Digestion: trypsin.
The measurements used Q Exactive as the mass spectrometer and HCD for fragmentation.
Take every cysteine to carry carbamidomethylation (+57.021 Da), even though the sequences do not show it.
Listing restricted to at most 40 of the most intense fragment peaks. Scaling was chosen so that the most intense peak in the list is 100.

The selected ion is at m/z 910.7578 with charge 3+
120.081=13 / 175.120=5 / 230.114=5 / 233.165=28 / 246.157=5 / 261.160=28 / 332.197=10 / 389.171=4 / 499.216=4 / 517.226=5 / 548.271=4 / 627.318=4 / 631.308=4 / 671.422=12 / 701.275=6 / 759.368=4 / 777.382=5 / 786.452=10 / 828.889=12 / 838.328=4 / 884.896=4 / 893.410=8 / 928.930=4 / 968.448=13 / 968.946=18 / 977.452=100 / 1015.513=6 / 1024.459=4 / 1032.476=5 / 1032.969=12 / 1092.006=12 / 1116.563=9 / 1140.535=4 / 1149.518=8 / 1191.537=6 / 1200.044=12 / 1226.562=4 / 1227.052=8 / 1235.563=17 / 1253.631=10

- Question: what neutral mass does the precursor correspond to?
  Result 2729.252 Da; calc: (m/z − 1.00728) × 3.

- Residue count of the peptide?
  It contains 26 residues.

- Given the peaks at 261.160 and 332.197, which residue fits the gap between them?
  The gap comes to 71.037. The residue that fits is alanine (A), residue mass 71.037.

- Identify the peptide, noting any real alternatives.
  1. LFATDTQPAEGGSSDHTNDDLAQIAR (99%)

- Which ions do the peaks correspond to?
  977.452,y19^2+
233.165,a2
261.160,b2
968.946,y19-NH3^2+
1235.563,y24^2+
968.448,y19-H2O^2+
120.081,immonium F
1092.006,y21^2+
671.422,y6
828.889,y16^2+
1032.969,y20-NH3^2+
1200.044,y23^2+
1253.631,y11
332.197,b3
786.452,y7
1116.563,y10
1227.052,y24-NH3^2+
893.410,y17^2+
1149.518,y22^2+
1015.513,y9
1191.537,y23-NH3^2+
246.157,y2
230.114,int. TQ
1032.476,y20-H2O^2+
175.120,y1
777.382,b7
884.896,y17-NH3^2+
928.930,y18^2+
499.216,int. PAEGGS
631.308,b6-H2O
548.271,b5
759.368,b7-H2O
627.318,y11^2+
389.171,int. ATDT
1226.562,y24-H2O^2+